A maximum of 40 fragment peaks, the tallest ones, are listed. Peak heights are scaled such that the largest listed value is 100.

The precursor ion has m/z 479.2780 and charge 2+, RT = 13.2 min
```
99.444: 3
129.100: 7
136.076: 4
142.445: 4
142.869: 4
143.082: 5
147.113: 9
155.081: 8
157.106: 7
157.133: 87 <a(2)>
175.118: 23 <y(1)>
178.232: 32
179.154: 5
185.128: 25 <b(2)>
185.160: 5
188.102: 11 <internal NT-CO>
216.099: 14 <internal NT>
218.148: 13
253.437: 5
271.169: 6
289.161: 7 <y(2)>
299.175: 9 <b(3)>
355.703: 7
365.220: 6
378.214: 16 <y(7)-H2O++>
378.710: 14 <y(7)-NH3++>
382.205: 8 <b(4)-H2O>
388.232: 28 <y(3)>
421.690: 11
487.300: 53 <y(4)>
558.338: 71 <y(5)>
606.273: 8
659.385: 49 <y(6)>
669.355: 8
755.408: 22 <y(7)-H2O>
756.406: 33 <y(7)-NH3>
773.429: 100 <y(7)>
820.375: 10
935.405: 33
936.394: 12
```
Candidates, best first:
- ALNTAVVNR (firm)
Theoretical neutral mass: 956.5403 Da
Error: +1.2 ppm
Observed mass: 956.541 Da

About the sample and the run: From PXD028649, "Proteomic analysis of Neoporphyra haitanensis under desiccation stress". The analysed material came from Pyropia haitanensis. The study asks how the intertidal red alga Neoporphyra haitanensis responds at the protein level to desiccation and rehydration cycling. Thalli were air-dried to set relative water contents and then rehydrated. These runs compare fully hydrated thalli with thalli dried to 5% relative water content, using label-free proteomics. Recorded for this sample: material: thalli; treatment: desiccation to 5% relative water content. Cleavage enzyme: trypsin. Recorded with HCD fragmentation (instrument: Orbitrap Fusion Lumos).